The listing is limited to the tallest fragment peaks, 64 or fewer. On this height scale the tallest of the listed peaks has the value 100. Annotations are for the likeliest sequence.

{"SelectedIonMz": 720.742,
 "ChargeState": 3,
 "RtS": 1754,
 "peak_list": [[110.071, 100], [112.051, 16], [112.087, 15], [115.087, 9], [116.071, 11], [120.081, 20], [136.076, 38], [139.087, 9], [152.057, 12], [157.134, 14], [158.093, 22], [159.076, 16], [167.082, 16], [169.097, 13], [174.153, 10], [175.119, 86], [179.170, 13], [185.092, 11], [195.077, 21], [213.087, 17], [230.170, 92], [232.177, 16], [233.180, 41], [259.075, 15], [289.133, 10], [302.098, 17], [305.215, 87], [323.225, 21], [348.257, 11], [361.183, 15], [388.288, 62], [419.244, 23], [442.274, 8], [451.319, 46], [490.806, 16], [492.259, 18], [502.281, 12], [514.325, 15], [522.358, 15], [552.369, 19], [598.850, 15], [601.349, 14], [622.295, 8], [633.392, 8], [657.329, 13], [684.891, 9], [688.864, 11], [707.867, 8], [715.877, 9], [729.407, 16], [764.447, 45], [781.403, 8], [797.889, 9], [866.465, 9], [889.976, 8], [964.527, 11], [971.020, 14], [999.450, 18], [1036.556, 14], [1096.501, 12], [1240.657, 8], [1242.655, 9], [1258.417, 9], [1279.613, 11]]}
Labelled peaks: 451.319 = y1 +K(tmtpro), 552.369 = y2 +T, 764.447 = y4 +PD, 964.527 = y6 +AE, 598.850 = b5++, 305.215 = tag ion
Match: (tmtpro)-K(tmtpro)MVNDAEPDTK(tmtpro)
Est. probability: 90%
Runners-up: none
PTMs: a TMTpro tag on the N-terminus, a TMTpro tag on K1 and a TMTpro tag on K11
Elemental formula: C75[13C]21H161N17[15N]6O29S
Cleavages seen: 4 of 10
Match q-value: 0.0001
Protein's organism: Homo sapiens

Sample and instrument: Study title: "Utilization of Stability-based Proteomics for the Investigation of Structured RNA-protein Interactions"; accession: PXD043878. Sample from Homo sapiens. Sample details: strain: LNCaP; material: nuclear lysate. enzyme=trypsin. These are HCD spectra acquired on Orbitrap Exploris 480.